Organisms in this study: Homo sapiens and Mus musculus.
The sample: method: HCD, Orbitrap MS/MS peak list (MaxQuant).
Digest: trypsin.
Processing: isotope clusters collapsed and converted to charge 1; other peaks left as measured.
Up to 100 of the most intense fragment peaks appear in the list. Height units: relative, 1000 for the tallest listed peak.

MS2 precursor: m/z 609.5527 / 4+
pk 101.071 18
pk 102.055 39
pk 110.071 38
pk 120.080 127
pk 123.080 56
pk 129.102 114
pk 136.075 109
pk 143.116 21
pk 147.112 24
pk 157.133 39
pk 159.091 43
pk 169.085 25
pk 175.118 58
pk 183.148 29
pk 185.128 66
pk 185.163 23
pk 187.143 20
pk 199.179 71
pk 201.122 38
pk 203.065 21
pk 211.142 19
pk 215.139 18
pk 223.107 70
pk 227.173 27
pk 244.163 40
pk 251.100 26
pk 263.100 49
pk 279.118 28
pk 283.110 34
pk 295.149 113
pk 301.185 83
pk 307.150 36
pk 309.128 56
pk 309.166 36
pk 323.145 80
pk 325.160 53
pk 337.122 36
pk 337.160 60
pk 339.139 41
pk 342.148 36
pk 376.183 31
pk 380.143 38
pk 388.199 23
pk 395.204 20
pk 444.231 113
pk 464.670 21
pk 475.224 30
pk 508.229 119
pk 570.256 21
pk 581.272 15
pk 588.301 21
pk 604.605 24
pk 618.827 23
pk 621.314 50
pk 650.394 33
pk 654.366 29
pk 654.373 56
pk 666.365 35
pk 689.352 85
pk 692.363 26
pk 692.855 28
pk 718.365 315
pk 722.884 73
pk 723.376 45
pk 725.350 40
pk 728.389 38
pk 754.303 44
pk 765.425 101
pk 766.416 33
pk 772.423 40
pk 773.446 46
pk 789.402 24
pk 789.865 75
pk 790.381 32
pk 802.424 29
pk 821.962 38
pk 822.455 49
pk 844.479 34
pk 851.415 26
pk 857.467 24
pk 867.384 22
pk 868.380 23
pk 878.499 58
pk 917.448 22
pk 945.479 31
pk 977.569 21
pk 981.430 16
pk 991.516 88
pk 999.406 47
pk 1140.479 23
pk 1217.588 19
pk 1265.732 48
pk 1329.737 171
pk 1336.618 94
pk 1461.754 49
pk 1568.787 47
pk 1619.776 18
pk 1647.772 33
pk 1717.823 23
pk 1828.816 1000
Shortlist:
- M[Oxidation]YKEEGLNAFYKGVAPLWM[Oxidation]R 0.98
Mods: oxidation on M1 and oxidation on M19; Elemental formula: C112H167N27O30S2; Calculated monoisotopic mass: 2434.1814 Da; Intensity explained: 23%; Protein: Solute carrier family 25 member 3 (Slc25a3, Q8VEM8); Organism: Mus musculus; Observed mass: 2434.182 Da; Residues whose order the peaks leave open: M1-G6, Y11-V14, W18-M19
Fragment assignments: 175.118 -> y1 | 508.229 -> y3 | 621.314 -> y4 | 718.365 -> y5 | 789.402 -> y6 | 395.204 -> y6++ | 618.827 -> y10++ | 692.363 -> y11++ | 1568.787 -> y13 | 754.303 -> b6 | 867.384 -> b7 | 981.430 -> b8 | 1717.823 -> b15 | 444.231 -> y3-CH4SO | 654.366 -> y5-CH4SO | 283.110 -> a2 | 102.055 -> imm(E) | 120.080 -> imm(F) | 136.075 -> imm(Y) | 159.091 -> imm(W) | 868.380 -> b7 iso1